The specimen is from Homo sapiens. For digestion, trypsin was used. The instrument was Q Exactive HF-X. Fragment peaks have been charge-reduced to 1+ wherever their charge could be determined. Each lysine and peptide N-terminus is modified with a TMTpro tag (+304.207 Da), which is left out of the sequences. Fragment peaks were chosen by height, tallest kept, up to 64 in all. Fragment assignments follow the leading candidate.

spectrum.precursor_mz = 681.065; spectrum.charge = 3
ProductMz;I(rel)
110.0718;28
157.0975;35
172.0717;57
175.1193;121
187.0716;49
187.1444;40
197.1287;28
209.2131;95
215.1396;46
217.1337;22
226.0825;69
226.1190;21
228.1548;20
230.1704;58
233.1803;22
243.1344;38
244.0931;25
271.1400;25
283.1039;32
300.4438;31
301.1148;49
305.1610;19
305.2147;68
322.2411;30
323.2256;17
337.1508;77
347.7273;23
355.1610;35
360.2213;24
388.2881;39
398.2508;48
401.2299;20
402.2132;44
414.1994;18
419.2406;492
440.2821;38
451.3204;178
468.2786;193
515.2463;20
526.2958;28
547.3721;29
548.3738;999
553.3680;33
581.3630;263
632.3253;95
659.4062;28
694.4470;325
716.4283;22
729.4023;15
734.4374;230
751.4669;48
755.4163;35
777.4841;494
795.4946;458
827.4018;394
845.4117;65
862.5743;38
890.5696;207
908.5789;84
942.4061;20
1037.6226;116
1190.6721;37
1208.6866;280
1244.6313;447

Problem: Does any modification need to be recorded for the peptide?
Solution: None.

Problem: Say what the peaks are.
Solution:
451.3204  y1 +K
548.3738  y2 +P
734.4374  y4 +GE
468.2786  b1 +Y
581.3630  b2 +I
694.4470  b3 +L
795.4946  b4 +T
908.5789  b5 +I
1037.6226  b6 +E
1208.6866  b8 +NG
659.4062  y3-H2O
716.4283  y4-H2O
777.4841  b4-H2O
890.5696  b5-H2O
1190.6721  b8-H2O
440.2821  a1
553.3680  a2
157.0975  internal GV
172.0717  internal NG
187.0716  internal GE
187.1444  internal LT-CO
197.1287  internal LT-H2O
215.1396  internal LT
226.0825  internal EN-H2O
243.1344  internal IE
244.0931  internal EN
271.1400  internal NGV
283.1039  internal ENG-H2O
301.1148  internal ENG
414.1994  internal IENG
305.2147  tag ion

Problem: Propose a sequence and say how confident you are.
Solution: YILTIENGVGEPK, probability 0.99

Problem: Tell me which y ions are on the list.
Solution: y1, y2 and y4.

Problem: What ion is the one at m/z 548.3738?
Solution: m/z 548.3738, ion y2, the last 2 residues (PK), charge 1+.